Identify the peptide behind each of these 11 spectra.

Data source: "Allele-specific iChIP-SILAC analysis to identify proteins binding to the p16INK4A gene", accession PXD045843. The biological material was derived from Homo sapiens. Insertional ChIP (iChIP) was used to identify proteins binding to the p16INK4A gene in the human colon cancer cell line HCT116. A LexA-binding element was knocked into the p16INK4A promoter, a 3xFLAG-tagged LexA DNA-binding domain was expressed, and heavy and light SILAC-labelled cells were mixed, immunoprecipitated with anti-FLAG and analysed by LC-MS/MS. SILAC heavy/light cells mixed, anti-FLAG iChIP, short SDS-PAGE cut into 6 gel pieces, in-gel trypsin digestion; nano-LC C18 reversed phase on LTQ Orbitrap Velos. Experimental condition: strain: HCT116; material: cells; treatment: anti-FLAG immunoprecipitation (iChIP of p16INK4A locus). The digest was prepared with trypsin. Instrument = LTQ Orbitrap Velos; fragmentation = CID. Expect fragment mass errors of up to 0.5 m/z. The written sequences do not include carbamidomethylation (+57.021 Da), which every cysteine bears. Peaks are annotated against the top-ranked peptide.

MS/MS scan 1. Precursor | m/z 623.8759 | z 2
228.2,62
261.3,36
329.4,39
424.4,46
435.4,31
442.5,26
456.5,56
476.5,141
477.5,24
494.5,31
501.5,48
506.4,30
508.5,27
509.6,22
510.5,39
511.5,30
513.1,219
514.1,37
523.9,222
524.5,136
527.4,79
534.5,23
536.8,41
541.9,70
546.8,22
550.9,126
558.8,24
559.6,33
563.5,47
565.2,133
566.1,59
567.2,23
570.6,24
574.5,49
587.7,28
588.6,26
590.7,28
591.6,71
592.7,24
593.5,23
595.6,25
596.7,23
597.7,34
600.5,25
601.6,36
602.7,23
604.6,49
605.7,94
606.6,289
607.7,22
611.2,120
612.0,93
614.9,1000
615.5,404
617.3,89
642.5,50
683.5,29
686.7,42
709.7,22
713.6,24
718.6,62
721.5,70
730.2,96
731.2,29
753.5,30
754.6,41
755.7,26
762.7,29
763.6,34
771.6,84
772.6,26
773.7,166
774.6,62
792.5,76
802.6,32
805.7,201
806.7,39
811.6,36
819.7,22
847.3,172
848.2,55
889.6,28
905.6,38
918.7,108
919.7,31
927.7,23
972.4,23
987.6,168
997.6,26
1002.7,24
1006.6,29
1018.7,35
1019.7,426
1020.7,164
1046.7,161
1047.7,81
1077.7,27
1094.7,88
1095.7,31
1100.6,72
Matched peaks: 476.5 (y4), 604.6 (y5 +Q), 718.6 (y6 +N), 805.7 (y7 +S), 918.7 (y8 +L), 1019.7 (y9 +T), 228.2 (b2 +VQ), 329.4 (b3 +T), 771.6 (b7), 1094.7 (b10 +PLL), 1002.7 (y9-NH3), 424.4 (b4-H2O), 753.5 (b7-H2O), 754.6 (b7-NH3), 1077.7 (b10-NH3), 614.9 (precursor-H2O++), 477.5 (y4 M+1), 755.7 (b7-NH3 M+1), 772.6 (b7 M+1), 806.7 (y7 M+1), 919.7 (y8 M+1), 1020.7 (y9 M+1), 1095.7 (b10 M+1)
Putative peptide: VQTLSNQPLLK[+6.0201] (prob. 99%)
Mods: a heavy SILAC label on K11 | Share of listed intensity explained: 36% | Bond coverage: 7 of 10 | Measured neutral mass: 1245.737 Da

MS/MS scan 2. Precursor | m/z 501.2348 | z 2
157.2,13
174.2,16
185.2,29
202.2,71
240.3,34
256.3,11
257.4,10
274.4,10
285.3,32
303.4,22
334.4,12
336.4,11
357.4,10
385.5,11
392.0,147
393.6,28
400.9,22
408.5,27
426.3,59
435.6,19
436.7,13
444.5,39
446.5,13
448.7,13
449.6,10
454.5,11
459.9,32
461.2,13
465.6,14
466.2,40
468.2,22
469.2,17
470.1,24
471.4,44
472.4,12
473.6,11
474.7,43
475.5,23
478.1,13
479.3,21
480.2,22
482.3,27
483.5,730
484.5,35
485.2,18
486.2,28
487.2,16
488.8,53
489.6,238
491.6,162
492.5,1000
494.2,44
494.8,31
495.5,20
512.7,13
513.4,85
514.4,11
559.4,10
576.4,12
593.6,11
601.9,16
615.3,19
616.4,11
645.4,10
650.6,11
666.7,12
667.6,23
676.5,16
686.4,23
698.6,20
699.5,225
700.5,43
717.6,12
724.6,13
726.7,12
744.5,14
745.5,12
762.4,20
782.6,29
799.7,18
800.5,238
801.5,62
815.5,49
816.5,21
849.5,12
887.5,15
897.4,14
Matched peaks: 240.3 (y2 +SK[+6.0201]), 426.3 (y4 +GE), 513.4 (y5 +S), 699.5 (y6 +W), 800.5 (y7 +T), 400.9 (y7++), 444.5 (y8++ +S), 202.2 (b2 +NS), 303.4 (b3 +T), 782.6 (y7-H2O), 392.0 (y7-H2O++), 185.2 (b2-NH3), 285.3 (b3-H2O), 471.4 (b4-H2O), 492.5 (precursor-H2O++), 514.4 (y5 M+1), 700.5 (y6 M+1), 801.5 (y7 M+1)
Putative peptide: NSTWSGESK[+6.0201] (prob. 99%)
Mods: a heavy SILAC label on K9 | Share of listed intensity explained: 48% | Bond coverage: 6 of 8 | Measured neutral mass: 1000.455 Da

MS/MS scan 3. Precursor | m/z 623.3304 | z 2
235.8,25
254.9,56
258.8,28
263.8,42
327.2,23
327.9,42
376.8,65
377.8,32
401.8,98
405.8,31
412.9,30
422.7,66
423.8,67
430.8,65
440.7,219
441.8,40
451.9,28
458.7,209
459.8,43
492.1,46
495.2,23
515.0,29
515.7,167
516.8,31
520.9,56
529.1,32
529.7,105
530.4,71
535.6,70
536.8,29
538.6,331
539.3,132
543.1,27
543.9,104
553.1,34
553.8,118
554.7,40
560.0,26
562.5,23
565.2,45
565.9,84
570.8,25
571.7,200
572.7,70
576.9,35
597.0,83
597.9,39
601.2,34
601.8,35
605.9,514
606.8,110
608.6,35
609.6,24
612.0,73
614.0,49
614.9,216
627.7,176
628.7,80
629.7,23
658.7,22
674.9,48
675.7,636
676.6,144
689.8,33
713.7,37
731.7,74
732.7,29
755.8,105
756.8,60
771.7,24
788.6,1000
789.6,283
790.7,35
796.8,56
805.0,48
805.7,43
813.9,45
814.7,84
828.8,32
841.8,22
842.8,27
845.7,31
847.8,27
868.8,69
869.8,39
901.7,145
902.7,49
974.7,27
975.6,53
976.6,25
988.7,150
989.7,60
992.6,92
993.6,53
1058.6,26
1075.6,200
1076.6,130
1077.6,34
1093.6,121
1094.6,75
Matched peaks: 675.7 (y5), 788.6 (y6 +L), 901.7 (y7 +L), 988.7 (y8 +S), 538.6 (y9++ +S), 571.7 (b6), 845.7 (b8 +CN), 992.6 (b9 +F), 1093.6 (b10 +T), 974.7 (b9-H2O), 975.6 (b9-NH3), 1075.6 (y9 or b10-H2O), 572.7 (b6 M+1), 676.6 (y5 M+1), 789.6 (y6 M+1), 902.7 (y7 M+1), 976.6 (b9-NH3 M+1), 989.7 (y8 M+1), 993.6 (b9 M+1), 1094.6 (b10 M+1)
Putative peptide: GLSSLLCNFTK[+6.0201] (prob. 99%)
Mods: a heavy SILAC label on K11 | Share of listed intensity explained: 42% | Bond coverage: 8 of 10 | Measured neutral mass: 1244.646 Da

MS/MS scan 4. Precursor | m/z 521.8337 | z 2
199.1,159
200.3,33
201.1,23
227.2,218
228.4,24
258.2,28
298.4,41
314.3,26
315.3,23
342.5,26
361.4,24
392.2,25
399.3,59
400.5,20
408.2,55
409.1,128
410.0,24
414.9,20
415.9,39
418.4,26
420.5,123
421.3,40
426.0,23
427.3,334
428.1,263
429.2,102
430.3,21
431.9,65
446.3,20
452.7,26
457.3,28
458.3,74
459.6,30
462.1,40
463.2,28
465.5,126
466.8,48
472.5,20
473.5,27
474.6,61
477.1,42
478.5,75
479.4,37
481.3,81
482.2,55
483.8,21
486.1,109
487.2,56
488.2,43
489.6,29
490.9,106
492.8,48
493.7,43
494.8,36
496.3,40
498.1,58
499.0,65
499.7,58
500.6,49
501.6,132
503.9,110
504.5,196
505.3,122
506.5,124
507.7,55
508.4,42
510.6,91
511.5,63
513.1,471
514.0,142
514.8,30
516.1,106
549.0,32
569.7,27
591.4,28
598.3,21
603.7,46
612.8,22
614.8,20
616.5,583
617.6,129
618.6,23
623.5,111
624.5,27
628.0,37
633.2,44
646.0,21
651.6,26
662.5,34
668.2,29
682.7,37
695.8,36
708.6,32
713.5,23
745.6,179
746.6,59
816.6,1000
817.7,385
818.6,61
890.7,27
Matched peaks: 420.5 (y4), 616.5 (y6 +PV), 745.6 (y7 +E), 816.6 (y8 +A), 409.1 (y8++), 465.5 (y9++ +L), 227.2 (b2 +LL), 298.4 (b3 +A), 427.3 (b4 +E), 623.5 (b6 +PV), 890.7 (b9 +PGI), 506.5 (b5-H2O), 513.1 (precursor-H2O++), 421.3 (y4 M+1), 507.7 (b5-H2O M+1), 617.6 (y6 M+1), 624.5 (b6 M+1), 746.6 (y7 M+1), 817.7 (y8 M+1)
Putative peptide: LLAEPVPGIK[+6.0201] (prob. 98%)
Mods: a heavy SILAC label on K10 | Share of listed intensity explained: 50% | Bond coverage: 6 of 9 | Measured neutral mass: 1041.653 Da

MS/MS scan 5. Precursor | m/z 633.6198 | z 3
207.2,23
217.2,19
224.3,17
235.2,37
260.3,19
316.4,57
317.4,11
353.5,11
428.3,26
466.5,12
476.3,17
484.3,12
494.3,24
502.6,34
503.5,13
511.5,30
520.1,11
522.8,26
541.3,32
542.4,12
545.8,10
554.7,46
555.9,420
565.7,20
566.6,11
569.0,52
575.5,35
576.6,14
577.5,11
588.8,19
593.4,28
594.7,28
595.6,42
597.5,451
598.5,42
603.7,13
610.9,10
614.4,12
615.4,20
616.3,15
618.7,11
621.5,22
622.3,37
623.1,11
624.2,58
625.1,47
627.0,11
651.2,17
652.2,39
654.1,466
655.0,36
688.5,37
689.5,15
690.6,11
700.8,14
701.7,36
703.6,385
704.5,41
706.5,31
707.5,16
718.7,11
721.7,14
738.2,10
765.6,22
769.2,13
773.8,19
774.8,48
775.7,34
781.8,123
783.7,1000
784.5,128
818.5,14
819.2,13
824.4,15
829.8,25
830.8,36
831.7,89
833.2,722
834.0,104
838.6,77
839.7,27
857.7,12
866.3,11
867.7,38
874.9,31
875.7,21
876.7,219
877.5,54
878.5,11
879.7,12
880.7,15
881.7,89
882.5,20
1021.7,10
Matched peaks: 511.5 (y8++), 569.0 (y9++ +D), 597.5 (y10++ +G), 654.1 (y11++ +L), 703.6 (y12++ +V), 783.7 (y13++ +C), 833.2 (y14++ +V), 555.9 (y14+++), 876.7 (y15++ +S), 235.2 (b2 +FS), 494.3 (b4 +VC), 593.4 (b5 +V), 706.5 (b6 +L), 707.5 (b6 M+1)
Putative peptide: FSVCVLGDQQHCDEAK[+6.0201] (prob. 99%)
Mods: a heavy SILAC label on K16 | Share of listed intensity explained: 63% | Bond coverage: 8 of 15 | Measured neutral mass: 1897.838 Da

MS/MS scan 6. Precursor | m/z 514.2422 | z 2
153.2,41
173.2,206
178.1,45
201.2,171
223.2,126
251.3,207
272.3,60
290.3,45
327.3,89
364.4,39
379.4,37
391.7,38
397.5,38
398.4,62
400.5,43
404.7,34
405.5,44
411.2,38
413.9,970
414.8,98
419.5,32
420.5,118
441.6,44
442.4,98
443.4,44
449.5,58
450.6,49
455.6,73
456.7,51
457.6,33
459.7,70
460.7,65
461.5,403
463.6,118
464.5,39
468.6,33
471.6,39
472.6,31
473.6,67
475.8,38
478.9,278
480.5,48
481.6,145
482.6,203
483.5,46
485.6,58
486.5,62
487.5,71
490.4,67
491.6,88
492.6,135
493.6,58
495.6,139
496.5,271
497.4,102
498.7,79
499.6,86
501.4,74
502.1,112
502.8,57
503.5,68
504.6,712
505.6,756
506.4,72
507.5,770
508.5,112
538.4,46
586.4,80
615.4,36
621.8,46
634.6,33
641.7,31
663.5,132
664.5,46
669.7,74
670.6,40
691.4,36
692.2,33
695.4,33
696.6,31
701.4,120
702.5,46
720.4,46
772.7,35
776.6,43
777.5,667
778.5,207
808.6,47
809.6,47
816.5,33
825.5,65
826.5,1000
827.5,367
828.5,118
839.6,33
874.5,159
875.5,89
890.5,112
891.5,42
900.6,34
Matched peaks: 153.2 (y1 +K[+6.0201]), 327.3 (y3 +SS), 442.4 (y4 +D), 720.4 (y6 +YD), 777.5 (y7 +G), 890.5 (y8 +I), 251.3 (b2 +HI), 586.4 (b5 +GYD), 701.4 (b6 +D), 290.3 (b3-H2O), 223.2 (a2 or y2-NH3), 505.6 (precursor-H2O++), 702.5 (b6 M+1), 778.5 (y7 M+1), 891.5 (y8 M+1)
Putative peptide: HIGYDDSSK[+6.0201] (prob. 99%)
Mods: a heavy SILAC label on K9 | Share of listed intensity explained: 21% | Bond coverage: 6 of 8 | Measured neutral mass: 1026.470 Da

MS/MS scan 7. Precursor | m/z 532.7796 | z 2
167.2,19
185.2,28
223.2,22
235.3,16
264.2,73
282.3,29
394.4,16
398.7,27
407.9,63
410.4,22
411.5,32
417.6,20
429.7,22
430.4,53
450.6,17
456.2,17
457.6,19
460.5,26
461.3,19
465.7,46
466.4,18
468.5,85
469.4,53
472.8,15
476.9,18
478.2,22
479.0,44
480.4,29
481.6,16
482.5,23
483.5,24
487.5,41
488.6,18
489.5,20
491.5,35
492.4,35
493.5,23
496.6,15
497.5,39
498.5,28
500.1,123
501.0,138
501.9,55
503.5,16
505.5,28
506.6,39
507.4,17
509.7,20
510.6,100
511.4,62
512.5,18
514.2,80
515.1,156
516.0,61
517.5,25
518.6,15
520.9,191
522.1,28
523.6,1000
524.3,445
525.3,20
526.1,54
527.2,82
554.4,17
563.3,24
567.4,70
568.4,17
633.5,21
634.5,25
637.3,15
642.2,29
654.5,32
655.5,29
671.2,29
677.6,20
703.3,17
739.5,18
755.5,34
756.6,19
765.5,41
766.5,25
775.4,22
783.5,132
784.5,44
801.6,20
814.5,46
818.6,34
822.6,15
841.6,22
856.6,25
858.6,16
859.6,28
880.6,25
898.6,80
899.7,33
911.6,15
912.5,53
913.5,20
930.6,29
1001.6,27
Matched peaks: 185.2 (y1 +R[+10.0083]), 282.3 (y2 +P), 410.4 (y3 +Q), 841.6 (y7), 898.6 (y8 +G), 783.5 (b7), 264.2 (y2-H2O), 765.5 (b7-H2O), 523.6 (precursor-H2O++), 784.5 (b7 M+1), 899.7 (y8 M+1)
Putative peptide: R[+10.0083]GVACTQPR[+10.0083] (prob. 99%)
Mods: a heavy SILAC label on R1 and a heavy SILAC label on R9 | Share of listed intensity explained: 29% | Bond coverage: 5 of 8 | Measured neutral mass: 1063.545 Da

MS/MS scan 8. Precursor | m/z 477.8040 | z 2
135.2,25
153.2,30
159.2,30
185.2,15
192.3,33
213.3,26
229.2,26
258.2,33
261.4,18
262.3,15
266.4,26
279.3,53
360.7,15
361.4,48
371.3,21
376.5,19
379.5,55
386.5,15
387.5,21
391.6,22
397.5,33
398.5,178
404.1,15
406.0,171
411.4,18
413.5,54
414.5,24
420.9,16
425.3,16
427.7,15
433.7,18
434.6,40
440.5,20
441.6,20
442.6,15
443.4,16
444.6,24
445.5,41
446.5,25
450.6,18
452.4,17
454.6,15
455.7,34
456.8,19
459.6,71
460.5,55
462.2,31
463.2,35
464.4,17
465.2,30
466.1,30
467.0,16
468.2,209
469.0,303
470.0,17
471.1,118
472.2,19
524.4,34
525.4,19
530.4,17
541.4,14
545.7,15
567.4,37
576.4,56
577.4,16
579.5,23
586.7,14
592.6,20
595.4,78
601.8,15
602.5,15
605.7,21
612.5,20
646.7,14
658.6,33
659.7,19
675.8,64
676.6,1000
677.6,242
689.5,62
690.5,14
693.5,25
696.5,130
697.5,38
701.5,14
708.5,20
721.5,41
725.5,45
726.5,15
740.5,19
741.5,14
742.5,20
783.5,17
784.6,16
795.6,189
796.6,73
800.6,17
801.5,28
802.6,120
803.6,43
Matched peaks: 153.2 (y1 +K[+6.0201]), 266.4 (y2 +L), 379.5 (y3 +L), 579.5 (y5 +AE), 676.6 (y6 +P), 406.0 (y7++ +K[+6.0201]), 279.3 (b3 +SGK[+6.0201]), 576.4 (b6 +PAE), 689.5 (b7 +L), 802.6 (b8 +L), 135.2 (y1-H2O), 361.4 (y3-H2O), 658.6 (y6-H2O), 469.0 (precursor-H2O++), 577.4 (b6 M+1), 659.7 (y6-H2O M+1), 677.6 (y6 M+1), 690.5 (b7 M+1), 803.6 (b8 M+1)
Putative peptide: SGK[+6.0201]PAELLK[+6.0201] (prob. 99%)
Mods: a heavy SILAC label on K3 and a heavy SILAC label on K9 | Share of listed intensity explained: 46% | Bond coverage: 6 of 8 | Measured neutral mass: 953.593 Da

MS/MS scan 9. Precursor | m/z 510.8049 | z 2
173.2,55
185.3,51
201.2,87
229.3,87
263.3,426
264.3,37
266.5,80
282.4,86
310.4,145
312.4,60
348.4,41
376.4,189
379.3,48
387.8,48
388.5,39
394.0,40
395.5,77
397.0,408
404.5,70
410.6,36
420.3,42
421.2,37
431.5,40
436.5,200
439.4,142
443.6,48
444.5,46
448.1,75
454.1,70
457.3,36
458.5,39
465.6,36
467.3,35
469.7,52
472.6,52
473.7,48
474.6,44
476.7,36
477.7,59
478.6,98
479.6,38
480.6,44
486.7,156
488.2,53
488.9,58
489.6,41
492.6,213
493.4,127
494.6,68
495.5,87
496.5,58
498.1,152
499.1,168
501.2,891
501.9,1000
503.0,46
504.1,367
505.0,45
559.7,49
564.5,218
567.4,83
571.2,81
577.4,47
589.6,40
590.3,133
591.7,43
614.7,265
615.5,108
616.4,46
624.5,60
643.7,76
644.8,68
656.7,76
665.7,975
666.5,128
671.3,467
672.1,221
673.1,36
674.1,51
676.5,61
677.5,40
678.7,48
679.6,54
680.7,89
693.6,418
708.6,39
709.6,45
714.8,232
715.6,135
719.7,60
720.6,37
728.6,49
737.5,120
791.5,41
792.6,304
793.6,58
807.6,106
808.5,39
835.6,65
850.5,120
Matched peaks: 266.5 (y2 +LK[+6.0201]), 379.3 (y3 +L), 436.5 (y4 +G), 564.5 (y5 +Q), 693.6 (y6 +E), 792.6 (y7 +V), 397.0 (y7++), 229.3 (b2 +EV), 457.3 (b4 +VE), 310.4 (b3-H2O), 439.4 (b4-H2O), 567.4 (b5-H2O), 737.5 (b7-H2O), 850.5 (b8-H2O), 201.2 (a2), 501.9 (precursor-H2O++), 793.6 (y7 M+1)
Putative peptide: EVVEQGLLK[+6.0201] (prob. 98%)
Mods: a heavy SILAC label on K9 | Share of listed intensity explained: 29% | Bond coverage: 6 of 8 | Measured neutral mass: 1019.595 Da

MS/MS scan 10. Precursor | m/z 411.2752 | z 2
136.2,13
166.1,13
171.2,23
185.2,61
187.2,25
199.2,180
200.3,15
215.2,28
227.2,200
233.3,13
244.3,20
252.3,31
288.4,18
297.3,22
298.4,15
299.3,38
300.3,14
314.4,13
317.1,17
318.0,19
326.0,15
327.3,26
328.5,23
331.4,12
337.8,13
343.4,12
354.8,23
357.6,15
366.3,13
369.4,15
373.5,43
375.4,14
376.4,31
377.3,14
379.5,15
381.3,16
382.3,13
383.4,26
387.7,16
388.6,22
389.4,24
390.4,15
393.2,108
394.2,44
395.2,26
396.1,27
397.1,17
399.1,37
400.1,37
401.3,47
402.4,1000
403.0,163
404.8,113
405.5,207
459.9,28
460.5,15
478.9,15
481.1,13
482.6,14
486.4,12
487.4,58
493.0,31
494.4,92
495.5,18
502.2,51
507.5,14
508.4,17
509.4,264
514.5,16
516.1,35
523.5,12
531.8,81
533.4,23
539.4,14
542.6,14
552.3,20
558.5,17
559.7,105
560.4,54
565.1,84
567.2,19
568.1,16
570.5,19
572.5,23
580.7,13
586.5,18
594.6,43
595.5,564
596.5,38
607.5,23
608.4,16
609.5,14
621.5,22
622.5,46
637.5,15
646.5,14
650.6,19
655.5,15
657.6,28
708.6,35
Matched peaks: 252.3 (y2 +VK[+6.0201]), 494.4 (y4 +IE), 595.5 (y5 +T), 708.6 (y6 +L), 227.2 (b2 +IL), 199.2 (a2), 402.4 (precursor-H2O++), 495.5 (y4 M+1), 596.5 (y5 M+1)
Putative peptide: ILTIEVK[+6.0201] (prob. 90%)
Mods: a heavy SILAC label on K7 | Share of listed intensity explained: 42% | Bond coverage: 4 of 6 | Measured neutral mass: 820.536 Da

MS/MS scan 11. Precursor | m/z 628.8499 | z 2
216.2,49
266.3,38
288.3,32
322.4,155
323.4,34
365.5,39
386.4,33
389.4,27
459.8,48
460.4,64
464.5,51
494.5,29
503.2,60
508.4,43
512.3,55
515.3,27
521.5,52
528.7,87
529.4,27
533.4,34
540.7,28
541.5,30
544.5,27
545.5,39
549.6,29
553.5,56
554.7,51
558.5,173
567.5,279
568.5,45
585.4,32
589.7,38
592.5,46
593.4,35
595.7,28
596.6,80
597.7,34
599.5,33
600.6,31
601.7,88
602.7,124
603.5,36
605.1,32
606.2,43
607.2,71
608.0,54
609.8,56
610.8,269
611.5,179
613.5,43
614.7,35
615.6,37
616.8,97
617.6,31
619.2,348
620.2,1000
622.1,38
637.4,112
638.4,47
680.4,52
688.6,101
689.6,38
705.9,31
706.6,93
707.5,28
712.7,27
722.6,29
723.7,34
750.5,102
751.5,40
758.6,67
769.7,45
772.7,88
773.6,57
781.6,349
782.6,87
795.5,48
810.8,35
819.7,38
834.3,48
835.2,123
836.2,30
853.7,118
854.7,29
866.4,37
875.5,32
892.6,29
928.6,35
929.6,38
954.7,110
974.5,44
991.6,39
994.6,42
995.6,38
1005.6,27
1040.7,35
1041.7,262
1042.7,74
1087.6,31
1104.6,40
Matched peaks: 266.3 (y2 +LK[+6.0201]), 365.5 (y3 +V), 464.5 (y4 +V), 592.5 (y5 +Q), 706.6 (y6 +N), 853.7 (y7 +F), 954.7 (y8 +T), 1041.7 (y9 +S), 216.2 (b2 +TN), 892.6 (b8), 991.6 (b9 +V), 1104.6 (b10 +L), 386.4 (b4-H2O), 533.4 (b5-H2O), 875.5 (b8-NH3), 974.5 (b9-NH3), 1087.6 (b10-NH3), 637.4 (a6), 620.2 (precursor-H2O++), 707.5 (y6 M+1), 854.7 (y7 M+1), 1042.7 (y9 M+1)
Putative peptide: TNSTFNQVVLK[+6.0201] (prob. 99%)
Mods: a heavy SILAC label on K11 | Share of listed intensity explained: 31% | Bond coverage: 9 of 10 | Measured neutral mass: 1255.685 Da